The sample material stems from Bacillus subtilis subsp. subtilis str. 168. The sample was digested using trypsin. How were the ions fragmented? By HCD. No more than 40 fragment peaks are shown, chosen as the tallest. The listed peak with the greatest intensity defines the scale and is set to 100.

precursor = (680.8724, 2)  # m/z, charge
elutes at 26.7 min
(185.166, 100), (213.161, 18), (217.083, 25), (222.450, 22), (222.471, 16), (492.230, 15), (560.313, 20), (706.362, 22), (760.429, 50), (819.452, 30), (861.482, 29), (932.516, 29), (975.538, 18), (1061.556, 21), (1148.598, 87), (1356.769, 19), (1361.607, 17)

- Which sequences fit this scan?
  LVSEATSLQGVTR
Reliability: 99%

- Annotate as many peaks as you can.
  a2	185.166
b2	213.161
SE internal	217.083
y5	560.313
y7	760.429
y8	861.482
y9	932.516
y10	1061.556
y11	1148.598

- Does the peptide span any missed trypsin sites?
  None were missed.

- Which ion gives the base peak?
  Ion a2 is the peak at m/z 185.166: the first 2 residues (LV), charge 1+, minus CO.

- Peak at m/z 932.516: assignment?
  That's y9 at m/z 932.516, in other words the last 9 residues (ATSLQGVTR), charge 1+.

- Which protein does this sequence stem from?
  Penicillin-binding protein 3 (pbpC, P42971), residues 235 to 247.